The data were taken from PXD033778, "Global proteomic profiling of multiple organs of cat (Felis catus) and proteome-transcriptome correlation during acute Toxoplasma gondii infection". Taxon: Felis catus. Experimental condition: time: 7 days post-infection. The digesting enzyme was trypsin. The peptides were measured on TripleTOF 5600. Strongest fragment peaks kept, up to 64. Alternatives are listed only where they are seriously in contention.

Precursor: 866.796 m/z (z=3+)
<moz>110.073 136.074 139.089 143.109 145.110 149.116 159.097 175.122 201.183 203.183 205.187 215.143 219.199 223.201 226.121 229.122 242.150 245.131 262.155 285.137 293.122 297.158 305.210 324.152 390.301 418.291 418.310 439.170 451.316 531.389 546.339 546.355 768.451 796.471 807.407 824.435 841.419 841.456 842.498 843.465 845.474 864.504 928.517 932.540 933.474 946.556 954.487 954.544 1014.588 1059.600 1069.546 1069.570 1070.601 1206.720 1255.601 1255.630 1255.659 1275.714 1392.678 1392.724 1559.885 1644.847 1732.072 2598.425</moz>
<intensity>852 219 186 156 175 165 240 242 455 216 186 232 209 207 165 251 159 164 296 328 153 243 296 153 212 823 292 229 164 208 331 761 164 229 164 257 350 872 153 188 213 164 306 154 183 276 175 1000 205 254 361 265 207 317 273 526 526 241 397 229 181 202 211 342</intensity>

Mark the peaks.
y1 +R	175.122
y7	841.456
y8 +L	954.544
y9 +D	1069.570
y10 +W	1255.630
y11 +H	1392.724
b1 +[+304.2054]-I	418.291
b2 +Q	546.355
b5 +PMA	845.474
b7 +TL	1059.600
b11	1644.847
y7-NH3	824.435
b6-H2O	928.517
a1	390.301
internal PQA	297.158
internal HWD	439.170
imm H	110.073
tag ion	305.210

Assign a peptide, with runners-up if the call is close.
{"[+304.2054]-IQPMATLFHWDLPQALQER": "confident, 99%"}

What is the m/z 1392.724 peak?
For m/z 1392.724, the assignment is y11: the last 11 residues (HWDLPQALQER), charge 1+.

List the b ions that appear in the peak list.
b1, b2, b5, b7 and b11.